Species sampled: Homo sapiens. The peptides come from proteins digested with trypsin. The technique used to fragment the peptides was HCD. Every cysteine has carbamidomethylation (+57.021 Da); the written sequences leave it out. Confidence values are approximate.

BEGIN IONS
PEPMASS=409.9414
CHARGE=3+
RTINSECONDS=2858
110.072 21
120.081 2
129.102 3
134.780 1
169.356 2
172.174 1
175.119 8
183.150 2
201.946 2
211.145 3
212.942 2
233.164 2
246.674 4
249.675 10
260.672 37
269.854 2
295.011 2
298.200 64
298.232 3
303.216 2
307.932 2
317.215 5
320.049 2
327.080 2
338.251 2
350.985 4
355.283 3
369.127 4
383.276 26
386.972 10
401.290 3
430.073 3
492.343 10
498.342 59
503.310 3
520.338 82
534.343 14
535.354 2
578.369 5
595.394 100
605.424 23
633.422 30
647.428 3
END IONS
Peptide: RIIHLPPLIR (confidence 99%)
Modified residues: none; Chemical formula: C58H102N18O11; Mass error: +3.9 ppm; Organism: Homo sapiens; Measured neutral mass: 1226.802 Da; Residues the ladder does not order: R1-I3
Interpreted peaks:
- imm(H), 110.072
- y_1+, 175.119
- int. LP-CO, 183.150
- int. LP, 211.145
- y_4++, 249.675
- b_4++, 260.672
- y_5++, 298.200
- b_5++, 317.215
- a_3+, 355.283
- b_3+, 383.276
- y_3+, 401.290
- a_4+, 492.343
- y_4+, 498.342
- b_4-NH3+, 503.310
- b_4+, 520.338
- y_5-NH3+, 578.369
- y_5+, 595.394
- a_5+, 605.424
- b_5+, 633.422